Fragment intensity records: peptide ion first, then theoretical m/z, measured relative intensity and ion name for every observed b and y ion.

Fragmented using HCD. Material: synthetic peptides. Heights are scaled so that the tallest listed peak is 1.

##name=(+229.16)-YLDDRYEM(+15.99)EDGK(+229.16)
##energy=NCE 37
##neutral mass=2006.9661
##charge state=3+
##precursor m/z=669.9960
"376.276","0.082" <y_1>
"393.234","0.214" <b_1>
"412.705","0.010" <y_5 2+>
"433.297","0.918" <y_2>
"446.740","0.173" <b_5 2+>
"506.318","0.153" <b_2>
"528.272","0.031" <b_6 2+>
"548.324","0.316" <y_3>
"592.793","0.204" <b_7 2+>
"621.345","1.000" <b_3>
"636.808","0.102" <y_8 2+>
"677.367","0.255" <y_4>
"694.322","0.235" <y_9 2+>
"736.371","0.337" <b_4>
"751.835","0.020" <y_10 2+>
"788.345","0.092" <b_10 2+>
"808.377","0.031" <y_11 2+>
"816.856","0.010" <b_11 2+>
"824.402","0.041" <y_5>
"1184.578","0.020" <b_7>
"1632.705","0.031" <b_11>

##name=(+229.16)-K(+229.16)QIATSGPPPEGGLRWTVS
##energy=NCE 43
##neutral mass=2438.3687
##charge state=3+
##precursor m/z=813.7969
"106.050","0.020" <y_1>
"205.118","0.040" <y_2>
"294.218","0.300" <b_1 2+>
"358.247","0.860" <b_2 2+>
"414.789","0.680" <b_3 2+>
"450.308","0.700" <b_4 2+>
"500.831","0.620" <b_5 2+>
"544.347","0.600" <b_6 2+>
"551.288","0.110" <y_10 2+>
"572.858","1.000" <b_7 2+>
"587.428","0.370" <b_1>
"599.814","0.110" <y_11 2+>
"621.385","0.110" <b_8 2+>
"648.346","0.080" <y_5>
"669.911","0.040" <b_9 2+>
"715.487","0.320" <b_2>
"828.571","0.190" <b_3>
"875.473","0.400" <y_8>
"899.608","0.170" <b_4>
"1000.656","0.080" <b_5>
"1004.516","0.120" <y_9>
"1087.688","0.100" <b_6>
"1101.569","0.470" <y_10>
"1144.709","0.140" <b_7>
"1198.621","0.430" <y_11>
"1295.674","0.090" <y_12>
"1352.696","0.070" <y_13>
"1439.728","0.040" <y_14>

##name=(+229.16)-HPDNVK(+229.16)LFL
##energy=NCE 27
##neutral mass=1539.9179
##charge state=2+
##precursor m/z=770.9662
"367.229","1.000" <b_1>
"464.282","0.010" <b_2>
"575.343","0.120" <b_6 2+>
"579.309","0.260" <b_3>
"587.855","0.040" <y_8 2+>
"631.885","0.250" <b_7 2+>
"705.419","0.380" <b_8 2+>
"749.512","0.040" <y_4>
"792.420","0.040" <b_5>
"848.581","0.020" <y_5>
"962.624","0.200" <y_6>
"1174.703","0.750" <y_8>

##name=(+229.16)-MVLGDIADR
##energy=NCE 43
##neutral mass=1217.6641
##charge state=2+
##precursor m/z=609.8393
"175.119","1.000" <y_1>
"290.146","0.050" <y_2>
"361.211","0.410" <b_1>
"460.279","0.260" <b_2>
"474.267","0.470" <y_4>
"573.363","0.080" <b_3>
"589.294","0.020" <y_5>
"630.385","0.040" <b_4>
"646.315","0.040" <y_6>
"745.412","0.340" <b_5>
"759.400","0.050" <y_7>
"858.496","0.060" <b_6>
"1044.560","0.030" <b_8>

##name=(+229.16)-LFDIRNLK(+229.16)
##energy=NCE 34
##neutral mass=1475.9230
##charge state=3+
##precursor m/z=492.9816
"343.254","0.010" <b_1>
"376.276","0.030" <y_1>
"436.798","1.000" <y_5 2+>
"489.360","0.010" <y_2>
"490.323","0.010" <b_2>
"603.403","0.020" <y_3>
"605.350","0.320" <b_3>

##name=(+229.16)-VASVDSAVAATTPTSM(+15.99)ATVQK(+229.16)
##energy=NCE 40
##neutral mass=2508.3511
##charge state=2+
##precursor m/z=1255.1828
"329.239","0.550" <b_1>
"376.276","0.500" <y_1>
"400.276","0.380" <b_2>
"487.308","0.570" <b_3>
"504.334","0.540" <y_2>
"586.376","0.240" <b_4>
"603.403","0.310" <y_3>
"701.403","1.000" <b_5>
"704.450","0.230" <y_4>
"775.488","0.180" <y_5>
"788.435","0.590" <b_6>
"859.472","0.970" <b_7>
"958.541","0.790" <b_8>
"1029.578","0.470" <b_9>
"1100.615","0.320" <b_10>
"1201.663","0.120" <b_11>

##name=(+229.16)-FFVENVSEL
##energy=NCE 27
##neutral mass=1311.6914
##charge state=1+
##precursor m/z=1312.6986
"377.239","0.180" <b_1>
"524.307","0.300" <b_2>
"623.375","0.450" <b_3>
"752.418","0.510" <b_4>
"866.461","0.620" <b_5>
"936.467","0.020" <y_8>
"965.529","1.000" <b_6>
"1052.561","0.280" <b_7>
"1181.604","0.470" <b_8>

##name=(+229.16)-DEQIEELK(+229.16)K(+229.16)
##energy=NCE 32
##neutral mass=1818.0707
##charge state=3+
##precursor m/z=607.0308
"345.197","0.570" <b_1>
"367.270","0.140" <y_2 2+>
"376.276","0.500" <y_1>
"423.812","1.000" <y_3 2+>
"474.240","0.470" <b_2>
"488.334","0.780" <y_4 2+>
"552.855","0.320" <y_5 2+>
"602.298","0.430" <b_3>
"609.397","0.330" <y_6 2+>
"673.426","0.480" <y_7 2+>
"715.382","0.270" <b_4>
"722.408","0.530" <b_8 2+>
"733.534","0.180" <y_2>
"737.948","0.830" <y_8 2+>
"844.425","0.520" <b_5>
"846.618","0.060" <y_3>
"973.468","0.460" <b_6>
"975.660","0.080" <y_4>

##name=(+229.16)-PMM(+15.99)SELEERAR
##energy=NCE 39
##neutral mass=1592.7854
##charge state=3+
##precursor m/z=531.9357
"175.119","0.610" <y_1>
"201.632","0.430" <y_3 2+>
"246.156","0.130" <y_2>
"266.154","1.000" <y_4 2+>
"330.675","0.060" <y_5 2+>
"387.217","0.770" <y_6 2+>
"402.257","0.090" <y_3>
"451.738","0.150" <y_7 2+>
"458.263","0.340" <b_2>
"495.254","0.150" <y_8 2+>
"531.300","0.120" <y_4>
"605.299","0.070" <b_3>
"660.342","0.090" <y_5>
"692.331","0.110" <b_4>
"710.344","0.050" <b_10 2+>
"773.426","0.050" <y_6>
"821.373","0.110" <b_5>